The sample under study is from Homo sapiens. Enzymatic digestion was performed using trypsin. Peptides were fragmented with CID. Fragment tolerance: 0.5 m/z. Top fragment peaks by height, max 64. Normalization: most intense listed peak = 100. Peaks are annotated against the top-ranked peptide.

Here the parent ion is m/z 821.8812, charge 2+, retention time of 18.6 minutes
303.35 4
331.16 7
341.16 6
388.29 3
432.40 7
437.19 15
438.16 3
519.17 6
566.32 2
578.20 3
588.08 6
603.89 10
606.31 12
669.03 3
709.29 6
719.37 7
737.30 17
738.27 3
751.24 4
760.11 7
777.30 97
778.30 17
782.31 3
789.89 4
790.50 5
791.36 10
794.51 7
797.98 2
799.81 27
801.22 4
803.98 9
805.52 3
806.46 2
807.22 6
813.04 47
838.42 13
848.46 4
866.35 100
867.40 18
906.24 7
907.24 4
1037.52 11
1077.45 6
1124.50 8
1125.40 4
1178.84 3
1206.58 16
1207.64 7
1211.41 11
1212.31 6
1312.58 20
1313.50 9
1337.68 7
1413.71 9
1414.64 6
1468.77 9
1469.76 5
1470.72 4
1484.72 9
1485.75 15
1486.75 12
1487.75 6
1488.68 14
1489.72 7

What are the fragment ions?
mz,ion
437.19,y3
566.32,y4
777.30,y6
906.24,y7
1037.52,y8
1124.50,y9
1211.41,y10
1312.58,y11
331.16,b1
432.40,b2
606.31,b4
737.30,b5
866.35,b6
1077.45,b8
1206.58,b9
1337.68,b10
1468.77,b11
719.37,b5-H2O
848.46,b6-H2O
303.35,a1
578.20,a4
709.29,a5
838.42,a6
813.04,prec-H2O 2+
438.16,y3 isotope
738.27,b5 isotope
778.30,y6 isotope
867.40,b6 isotope
907.24,y7 isotope
1125.40,y9 isotope
1207.64,b9 isotope
1212.31,y10 isotope
1313.50,y11 isotope
1469.76,b11 isotope

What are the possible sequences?
[+229.1629]-TTSSMEPNEMMR - 99%